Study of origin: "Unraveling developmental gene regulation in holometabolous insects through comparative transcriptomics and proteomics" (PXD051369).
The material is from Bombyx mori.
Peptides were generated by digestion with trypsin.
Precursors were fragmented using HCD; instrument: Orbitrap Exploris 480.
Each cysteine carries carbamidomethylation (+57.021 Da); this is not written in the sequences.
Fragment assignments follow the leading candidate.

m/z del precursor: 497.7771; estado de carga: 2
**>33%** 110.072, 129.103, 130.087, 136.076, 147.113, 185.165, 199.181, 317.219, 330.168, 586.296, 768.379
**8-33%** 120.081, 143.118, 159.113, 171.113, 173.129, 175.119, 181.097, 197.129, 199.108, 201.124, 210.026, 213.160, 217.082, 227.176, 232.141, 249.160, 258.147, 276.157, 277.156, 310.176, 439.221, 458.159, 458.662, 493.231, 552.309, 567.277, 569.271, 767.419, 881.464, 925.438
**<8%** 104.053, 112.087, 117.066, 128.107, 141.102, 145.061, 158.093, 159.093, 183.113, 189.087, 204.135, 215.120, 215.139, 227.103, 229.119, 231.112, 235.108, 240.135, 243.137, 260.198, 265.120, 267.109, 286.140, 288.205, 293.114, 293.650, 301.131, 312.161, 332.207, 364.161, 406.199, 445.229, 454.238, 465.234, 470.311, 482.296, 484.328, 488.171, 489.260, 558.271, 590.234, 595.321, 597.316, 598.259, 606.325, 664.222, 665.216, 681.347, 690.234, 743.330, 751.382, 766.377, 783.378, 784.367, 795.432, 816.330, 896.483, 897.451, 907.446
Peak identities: 147.113: y1 | 276.157: y2 | 439.221: y3 | 552.309: y4 | 681.347: y5 | 768.379: y6 | 881.464: y7 | 227.176: b2 | 129.103: y1-H2O | 130.087: y1-NH3 | 258.147: y2-H2O | 199.181: a2 | 489.260: precursor-NH3++ | 330.168: int. ISE | 406.199: int. ELY | 493.231: int. SELY | 136.076: Imm-Y
Candidates, best first:
1. IISELYEK (prob. 99%)
Mods: none; Elemental formula: C46H75N9O15; Error: +1.4 ppm; Matched intensity: 42%; Backbone bonds with an ion: 7 of 7